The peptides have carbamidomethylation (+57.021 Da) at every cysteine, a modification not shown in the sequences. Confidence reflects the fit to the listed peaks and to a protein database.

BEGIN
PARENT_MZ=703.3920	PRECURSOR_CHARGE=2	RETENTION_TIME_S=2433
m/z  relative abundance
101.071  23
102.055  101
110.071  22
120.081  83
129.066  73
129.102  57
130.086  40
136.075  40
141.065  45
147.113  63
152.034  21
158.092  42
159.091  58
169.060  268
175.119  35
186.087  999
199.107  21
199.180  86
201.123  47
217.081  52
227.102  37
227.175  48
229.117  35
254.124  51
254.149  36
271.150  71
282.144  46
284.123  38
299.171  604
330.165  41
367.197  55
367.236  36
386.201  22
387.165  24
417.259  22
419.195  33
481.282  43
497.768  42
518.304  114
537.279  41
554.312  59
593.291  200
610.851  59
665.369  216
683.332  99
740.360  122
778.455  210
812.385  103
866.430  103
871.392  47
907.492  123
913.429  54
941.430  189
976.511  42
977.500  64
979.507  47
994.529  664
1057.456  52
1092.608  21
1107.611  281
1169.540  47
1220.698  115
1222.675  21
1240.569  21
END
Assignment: GQLLSELFTNRK
Confidence: likely, 80%
Competing matches: GQLISELFTNRK, long shot, 15%
Peak identities under the best match:
| m/z | ion |
|---|---|
| 186.09 | b2 |
| 994.53 | y8 |
| 299.17 | b3 |
| 1107.61 | y9 |
| 169.06 | b2-NH3 |
| 665.37 | y5 |
| 778.46 | y6 |
| 907.49 | y7 |
| 1220.70 | y10 |
| 518.30 | y4 |
| 102.06 | immonium E |
| 199.18 | internal-LL-CO |
| 120.08 | immonium F |
| 271.15 | internal-NR |
| 977.50 | y8-NH3 |
| 147.11 | y1 |
| 554.31 | y9 2+ |
| 610.85 | y10 2+ |
| 129.10 | y1-H2O |
| 217.08 | internal-SE |
| 227.18 | internal-LL |
| 201.12 | internal-LS |
| 282.14 | b3-NH3 |
| 976.51 | y8-H2O |
| 497.77 | y8 2+ |
| 158.09 | a2 |
| 330.17 | internal-LSE |
| 130.09 | y1-NH3 |
| 101.07 | immonium Q |
| 417.26 | y3 |

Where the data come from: The sample was sourced from Homo sapiens. The sample: run type: fraction series; strain: HCCLM3; material: cells; health: hepatocellular carcinoma; method: Q Exactive, data-dependent LC-MS/MS. Fragmentation | HCD.